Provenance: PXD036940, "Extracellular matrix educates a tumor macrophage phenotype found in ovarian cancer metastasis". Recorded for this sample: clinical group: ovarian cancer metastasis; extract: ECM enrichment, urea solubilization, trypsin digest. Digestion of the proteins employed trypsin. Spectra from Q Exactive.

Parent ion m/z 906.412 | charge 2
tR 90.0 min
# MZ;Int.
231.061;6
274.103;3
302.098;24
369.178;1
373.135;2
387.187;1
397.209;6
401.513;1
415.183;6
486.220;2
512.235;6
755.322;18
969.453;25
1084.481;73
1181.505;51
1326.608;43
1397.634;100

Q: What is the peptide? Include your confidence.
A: DDAIAELDTLNEDSYK (firm, 99%)

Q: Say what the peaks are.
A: 231.061 -> b2; 274.103 -> a3; 302.098 -> b3; 387.187 -> a4; 397.209 -> y3; 415.183 -> b4; 486.220 -> b5; 512.235 -> y4; 755.322 -> y6; 969.453 -> y8; 1084.481 -> y9; 1326.608 -> y11; 1397.634 -> y12